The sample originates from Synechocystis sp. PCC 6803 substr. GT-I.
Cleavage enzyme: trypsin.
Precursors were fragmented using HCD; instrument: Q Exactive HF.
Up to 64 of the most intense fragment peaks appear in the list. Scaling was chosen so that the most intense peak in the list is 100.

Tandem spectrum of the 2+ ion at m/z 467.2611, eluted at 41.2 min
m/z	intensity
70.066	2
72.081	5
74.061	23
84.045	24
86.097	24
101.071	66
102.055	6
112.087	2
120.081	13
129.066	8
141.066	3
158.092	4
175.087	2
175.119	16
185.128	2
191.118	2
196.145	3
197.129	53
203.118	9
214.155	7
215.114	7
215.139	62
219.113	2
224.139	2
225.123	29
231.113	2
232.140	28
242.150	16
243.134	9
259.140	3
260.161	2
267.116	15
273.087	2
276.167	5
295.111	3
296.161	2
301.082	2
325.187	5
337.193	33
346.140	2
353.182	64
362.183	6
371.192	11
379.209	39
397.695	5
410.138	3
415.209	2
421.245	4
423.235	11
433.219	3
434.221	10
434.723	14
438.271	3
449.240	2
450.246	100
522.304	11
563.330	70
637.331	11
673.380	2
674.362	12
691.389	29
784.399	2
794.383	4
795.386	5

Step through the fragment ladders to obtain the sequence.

Charge 2+ and m/z 467.2611 put the neutral mass of the precursor at 932.508 Da.

From a start of water plus a proton (19.018), the y ions read from the C-terminal end:
y1 175.119: +156.101 = R
y2 232.140: +57.021 = G
y3 379.209: +147.069 = F
y4 450.246: +71.037 = A
y5 563.330: +113.084 = L/I
y6 691.389: +128.059 = Q
Step from the last y ion to MH+: 242.13 = a gap that fits E + L/I, or K + N (order open)

Series: b; read from: N-terminus; start: a proton (1.007):
b2 243.134: +242.127 = a gap that fits E + L/I, or K + N (order open)
b3 371.192: +128.058 = Q

These steps get as far as [242.127 Da]QLAFGR, leaving the gaps open. Read L as L or I.

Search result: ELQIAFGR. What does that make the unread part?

242.127: EL, 242.127 by calculation
Calculated mass 932.508 Da; observed 932.508 Da.

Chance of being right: 99%
Assigned peaks: y4 (450.25), y5 (563.33), imm. Q (101.07), b3-H2O (353.18), a2 (215.14), y3 (379.21), y6 (691.39), b2-H2O (225.12), y2 (232.14), imm. L/I (86.10), imm. E-H2O (84.05), y1 (175.12), int LQ (242.15), imm. F (120.08), y6-NH3 (674.36), b3 (371.19), b2 (243.13), int LQ-CO (214.16), y2-NH3 (215.11), y3-NH3 (362.18), a1 (102.06), y1-NH3 (158.09), y4-NH3 (433.22), imm. R-NH3 (112.09), int AF-CO (191.12), int IA (185.13), int AF (219.11)